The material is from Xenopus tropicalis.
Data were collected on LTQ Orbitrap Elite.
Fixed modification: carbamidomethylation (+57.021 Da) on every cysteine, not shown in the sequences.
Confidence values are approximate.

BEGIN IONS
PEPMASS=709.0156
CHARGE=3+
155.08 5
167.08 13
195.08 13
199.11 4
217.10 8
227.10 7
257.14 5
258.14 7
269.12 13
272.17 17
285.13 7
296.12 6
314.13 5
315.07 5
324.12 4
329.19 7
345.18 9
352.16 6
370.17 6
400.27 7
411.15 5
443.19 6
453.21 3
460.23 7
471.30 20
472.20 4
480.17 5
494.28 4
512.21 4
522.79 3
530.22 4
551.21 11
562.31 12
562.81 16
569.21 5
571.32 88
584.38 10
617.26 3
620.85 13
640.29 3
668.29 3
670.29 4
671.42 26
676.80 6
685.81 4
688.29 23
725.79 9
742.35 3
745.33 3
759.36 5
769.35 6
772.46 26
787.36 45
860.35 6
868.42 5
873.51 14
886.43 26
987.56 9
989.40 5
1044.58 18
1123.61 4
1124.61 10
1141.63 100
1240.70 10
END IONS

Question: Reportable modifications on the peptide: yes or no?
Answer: Yes, report phosphorylation on S2.

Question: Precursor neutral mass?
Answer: Applying (m/z − 1.00728) × 3 yields 2124.025 Da.

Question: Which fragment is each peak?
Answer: 272.17 y2; 400.27 y3; 471.30 y4; 584.38 y5; 671.42 y6; 772.46 y7; 873.51 y8; 987.56 y9; 494.28 y9²⁺; 1044.58 y10; 522.79 y10²⁺; 1141.63 y11; 571.32 y11²⁺; 1240.70 y12; 620.85 y12²⁺; 315.07 b2; 1124.61 y11-NH3; 562.31 y11-H2O²⁺; 562.81 y11-NH3²⁺; 217.10 b2-H3PO4; 443.19 b4-H3PO4; 530.22 b5-H3PO4; 617.26 b6-H3PO4; 688.29 b7-H3PO4; 787.36 b8-H3PO4; 886.43 b9-H3PO4; 155.08 internal-PG; 199.11 internal-PE-CO; 227.10 internal-PE; 258.14 internal-SAV; 269.12 internal-PGN; 296.12 internal-PES-H2O; 314.13 internal-PES; 345.18 internal-SSAV; 370.17 internal-PGNT; 472.20 internal-PESSA

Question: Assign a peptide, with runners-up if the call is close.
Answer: FS[Phospho]PESSAVVPGNTTSIAKPR [highly likely]; else FSPES[Phospho]SAVVPGNTTSIAKPR [less likely]
The fragments leave the site open.